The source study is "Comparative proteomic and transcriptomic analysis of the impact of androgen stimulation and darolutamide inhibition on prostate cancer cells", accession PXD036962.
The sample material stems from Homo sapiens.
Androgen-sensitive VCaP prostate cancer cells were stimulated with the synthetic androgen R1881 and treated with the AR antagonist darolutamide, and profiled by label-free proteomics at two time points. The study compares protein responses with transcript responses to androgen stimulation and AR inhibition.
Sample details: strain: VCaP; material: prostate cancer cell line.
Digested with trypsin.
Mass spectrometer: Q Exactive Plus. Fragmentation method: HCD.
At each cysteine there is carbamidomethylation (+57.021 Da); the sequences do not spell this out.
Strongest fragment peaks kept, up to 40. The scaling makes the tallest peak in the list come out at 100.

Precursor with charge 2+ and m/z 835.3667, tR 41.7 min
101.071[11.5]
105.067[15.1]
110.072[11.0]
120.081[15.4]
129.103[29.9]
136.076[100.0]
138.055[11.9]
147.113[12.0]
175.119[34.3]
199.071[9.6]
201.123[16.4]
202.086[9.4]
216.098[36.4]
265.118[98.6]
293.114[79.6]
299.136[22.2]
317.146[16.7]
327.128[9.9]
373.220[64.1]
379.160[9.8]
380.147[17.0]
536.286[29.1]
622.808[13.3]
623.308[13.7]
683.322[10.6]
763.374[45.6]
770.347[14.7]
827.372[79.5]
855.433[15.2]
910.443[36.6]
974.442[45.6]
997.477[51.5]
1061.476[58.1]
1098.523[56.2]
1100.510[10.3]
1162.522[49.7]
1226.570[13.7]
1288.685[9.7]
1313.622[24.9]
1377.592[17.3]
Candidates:
* YESQTSFGSM[Oxidation]YPTR [99%]
Formula: C72H104N18O26S
Monoisotopic mass: 1668.7090 Da
Mass error: +5.9 ppm
Explained intensity: 82%
Cleavages seen: 11 of 13
Protein: CXXC-type zinc finger protein 1 (CXXC1, Q9P0U4)
Location: 509-522
Species: Homo sapiens
Measured neutral mass: 1668.719 Da
Stretches of unproven order: Y1-E2, P12-T13
Fragment ions:
101.071 → Imm-Q
120.081 → Imm-F
136.076 → Imm-Y
175.119 → y1
216.098 → SQ internal
265.118 → a2
293.114 → b2
299.136 → SQT-H2O internal
317.146 → SQT internal
373.220 → y3
379.160 → SFGS internal
380.147 → b3
536.286 → y4
683.322 → y5
763.374 → y7-CH4SO
770.347 → y6
827.372 → y7
910.443 → y8-CH4SO
974.442 → y8
997.477 → y9-CH4SO
1061.476 → y9
1098.523 → y10-CH4SO
1162.522 → y10
1313.622 → y12-CH4SO